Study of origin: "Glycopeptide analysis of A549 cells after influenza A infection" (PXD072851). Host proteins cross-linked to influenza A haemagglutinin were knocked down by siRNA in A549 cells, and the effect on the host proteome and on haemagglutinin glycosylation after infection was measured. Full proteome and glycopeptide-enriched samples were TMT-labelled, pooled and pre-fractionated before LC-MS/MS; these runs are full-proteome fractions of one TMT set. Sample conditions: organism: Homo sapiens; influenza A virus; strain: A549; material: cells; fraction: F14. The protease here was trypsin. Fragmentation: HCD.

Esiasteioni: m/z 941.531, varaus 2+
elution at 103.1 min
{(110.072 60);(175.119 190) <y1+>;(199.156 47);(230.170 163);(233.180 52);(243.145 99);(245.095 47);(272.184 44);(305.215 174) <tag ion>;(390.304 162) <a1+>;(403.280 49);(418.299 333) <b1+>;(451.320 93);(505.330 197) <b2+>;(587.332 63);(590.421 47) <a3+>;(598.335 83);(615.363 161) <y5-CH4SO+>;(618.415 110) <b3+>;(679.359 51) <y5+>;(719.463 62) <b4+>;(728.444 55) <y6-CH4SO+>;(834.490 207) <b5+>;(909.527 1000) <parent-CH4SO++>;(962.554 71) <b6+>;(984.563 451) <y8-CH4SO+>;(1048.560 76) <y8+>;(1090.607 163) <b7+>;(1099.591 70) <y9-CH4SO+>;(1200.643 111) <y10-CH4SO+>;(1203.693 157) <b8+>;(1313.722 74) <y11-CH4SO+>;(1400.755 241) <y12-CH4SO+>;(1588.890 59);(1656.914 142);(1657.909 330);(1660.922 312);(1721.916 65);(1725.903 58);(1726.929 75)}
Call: (tmtpro)-LSITDQQLPM(ox)FIR
Reliability: 0.90
Modifications: a TMTpro tag on the N-terminus and oxidation on M10 | Elemental formula: C78[13C]7H141N19[15N]2O24S | Calculated monoisotopic mass: 1881.0355 Da | Share of listed intensity explained: 69% | Taxon: Homo sapiens | Neutral mass: 1881.047 Da | Order taken from the database: P9-I12